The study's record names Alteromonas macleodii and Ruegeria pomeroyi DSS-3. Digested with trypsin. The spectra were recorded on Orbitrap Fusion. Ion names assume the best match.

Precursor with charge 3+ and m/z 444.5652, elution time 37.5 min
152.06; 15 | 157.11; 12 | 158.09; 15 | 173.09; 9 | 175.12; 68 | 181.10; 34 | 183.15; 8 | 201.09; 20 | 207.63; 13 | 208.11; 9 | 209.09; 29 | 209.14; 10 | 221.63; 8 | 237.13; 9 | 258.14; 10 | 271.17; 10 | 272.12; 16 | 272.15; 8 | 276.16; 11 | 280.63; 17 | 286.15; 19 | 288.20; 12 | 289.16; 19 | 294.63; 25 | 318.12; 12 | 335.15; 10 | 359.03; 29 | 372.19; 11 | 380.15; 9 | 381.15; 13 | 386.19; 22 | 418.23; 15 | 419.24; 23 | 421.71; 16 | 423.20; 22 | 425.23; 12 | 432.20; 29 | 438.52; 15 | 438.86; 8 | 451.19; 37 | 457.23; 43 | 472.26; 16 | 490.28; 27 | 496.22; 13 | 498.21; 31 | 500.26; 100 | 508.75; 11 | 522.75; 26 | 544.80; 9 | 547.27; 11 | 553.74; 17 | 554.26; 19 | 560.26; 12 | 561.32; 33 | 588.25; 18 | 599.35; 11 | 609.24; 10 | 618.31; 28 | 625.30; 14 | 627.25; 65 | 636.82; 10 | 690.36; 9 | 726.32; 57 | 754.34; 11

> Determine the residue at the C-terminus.
Arginine (R).

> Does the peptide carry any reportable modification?
No.

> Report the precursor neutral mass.
The m/z less the proton mass (1.00728), all multiplied by 3, is 1330.674 Da.

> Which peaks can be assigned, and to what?
157.11,b2++
158.09,y1-NH3+
175.12,y1+
221.63,b3++
271.17,y2-NH3+
272.12,AEA internal
286.15,b4++
288.20,y2+
372.19,y7-H2O++
386.19,b6++
419.24,y3+
421.71,b7++
425.23,b3-NH3+
457.23,b8++
490.28,y4+
522.75,b9++
554.26,b4-NH3+
561.32,y5+
625.30,b5-NH3+
690.36,y6+
754.34,b6-NH3+

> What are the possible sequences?
RREEAEAAMIR 99%

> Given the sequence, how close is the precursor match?
The calculated value is m/z 444.5665, and the resulting error is -2.8 ppm.

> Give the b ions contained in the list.
b2, b3, b4, b6, b7, b8 and b9.